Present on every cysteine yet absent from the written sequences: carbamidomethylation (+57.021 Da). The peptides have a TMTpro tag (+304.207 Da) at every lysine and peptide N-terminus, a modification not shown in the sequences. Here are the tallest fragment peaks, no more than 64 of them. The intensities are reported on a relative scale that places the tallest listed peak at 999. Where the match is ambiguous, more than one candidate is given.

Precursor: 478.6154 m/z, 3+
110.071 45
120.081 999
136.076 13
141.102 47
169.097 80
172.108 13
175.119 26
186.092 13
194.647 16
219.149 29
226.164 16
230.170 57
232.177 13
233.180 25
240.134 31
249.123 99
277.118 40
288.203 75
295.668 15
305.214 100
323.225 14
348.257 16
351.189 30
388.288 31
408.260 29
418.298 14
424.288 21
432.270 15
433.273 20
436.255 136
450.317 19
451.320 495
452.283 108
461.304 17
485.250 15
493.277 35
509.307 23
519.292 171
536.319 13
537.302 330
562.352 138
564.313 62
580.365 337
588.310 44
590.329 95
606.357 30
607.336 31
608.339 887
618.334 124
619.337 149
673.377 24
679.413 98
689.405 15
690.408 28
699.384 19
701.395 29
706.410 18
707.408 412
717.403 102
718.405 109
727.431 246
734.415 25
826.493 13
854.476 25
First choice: MTAVFEK (confidence 99%)
PTMs: only the fixed ones
Theoretical neutral mass: 1432.8245 Da
Precursor error: -0.1 ppm
Intensity explained: 74%
Bond coverage: 6 of 6
Order taken from the database: none
Peak identities: 120.081: Imm-F; 608.339: b3; 451.320: y1; 707.408: b4; 580.365: y2; 537.302: b2; 727.431: y3; 519.292: b2-H2O; 562.352: y2-H2O; 436.255: b1; 305.214: cleaved tag; 249.123: int. FE-CO; 679.413: a4; 590.329: b3-H2O; 277.118: int. FE; 408.260: a1; 854.476: b5; 509.307: a2; 226.164: y1^2; 826.493: y4

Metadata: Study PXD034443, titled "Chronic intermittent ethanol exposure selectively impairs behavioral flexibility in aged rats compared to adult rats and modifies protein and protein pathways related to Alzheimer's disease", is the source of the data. The sample was taken from Rattus norvegicus. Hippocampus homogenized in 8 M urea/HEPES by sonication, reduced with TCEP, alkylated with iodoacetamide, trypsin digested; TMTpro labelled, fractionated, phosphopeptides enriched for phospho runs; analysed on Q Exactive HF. Experimental condition: material: hippocampus; time: young adult (8 weeks old at start); tmt mix: ethanol gavage and water gavage rats; fraction: 13. Proteins were subjected to digestion with trypsin. Instrument used: Q Exactive HF.